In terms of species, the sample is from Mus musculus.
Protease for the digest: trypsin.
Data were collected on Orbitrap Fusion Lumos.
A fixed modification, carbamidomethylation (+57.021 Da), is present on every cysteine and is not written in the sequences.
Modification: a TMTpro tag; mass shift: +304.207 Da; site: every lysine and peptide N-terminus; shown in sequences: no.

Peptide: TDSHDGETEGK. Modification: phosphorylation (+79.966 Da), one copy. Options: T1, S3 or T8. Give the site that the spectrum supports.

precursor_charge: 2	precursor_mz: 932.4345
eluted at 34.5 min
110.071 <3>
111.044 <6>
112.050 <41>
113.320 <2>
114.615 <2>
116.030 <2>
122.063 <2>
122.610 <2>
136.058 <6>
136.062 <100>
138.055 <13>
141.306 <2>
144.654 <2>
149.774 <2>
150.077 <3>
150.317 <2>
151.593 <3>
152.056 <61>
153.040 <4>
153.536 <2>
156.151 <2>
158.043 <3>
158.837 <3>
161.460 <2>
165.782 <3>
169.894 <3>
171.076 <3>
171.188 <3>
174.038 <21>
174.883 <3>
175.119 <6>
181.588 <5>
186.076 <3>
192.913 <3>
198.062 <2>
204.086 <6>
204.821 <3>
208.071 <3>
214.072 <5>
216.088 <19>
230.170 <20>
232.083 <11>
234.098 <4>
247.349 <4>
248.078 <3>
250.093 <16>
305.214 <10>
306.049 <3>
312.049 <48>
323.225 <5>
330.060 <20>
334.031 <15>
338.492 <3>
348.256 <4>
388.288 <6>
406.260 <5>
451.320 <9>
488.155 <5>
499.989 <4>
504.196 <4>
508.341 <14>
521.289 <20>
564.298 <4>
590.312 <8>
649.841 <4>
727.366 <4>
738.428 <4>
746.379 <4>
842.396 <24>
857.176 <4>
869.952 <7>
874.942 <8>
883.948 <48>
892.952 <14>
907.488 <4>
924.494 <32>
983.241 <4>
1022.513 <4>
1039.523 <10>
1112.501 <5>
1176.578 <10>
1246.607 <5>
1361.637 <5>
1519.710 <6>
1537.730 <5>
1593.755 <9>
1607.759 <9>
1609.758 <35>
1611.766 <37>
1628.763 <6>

The residue carrying it is S3: TDS[Phospho]HDGETEGK. b1+ at 406.260 and b2+ at 521.289 can be explained by S3 but not by T1. y6+ at 924.494, y7+ at 1039.523 and y8+ at 1176.578 will fit S3 but will not fit T8.

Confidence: confident
Peak assignments: 451.32: y1+ | 508.34: y2+ | 738.43: y4+ | 924.49: y6+ | 1039.52: y7+ | 1176.58: y8+ | 406.26: b1+ | 521.29: b2+ | 590.31: b3-H3PO4+ | 727.37: b4-H3PO4+ | 842.40: b5-H3PO4+ | 110.07: immonium H | 305.21: intact tag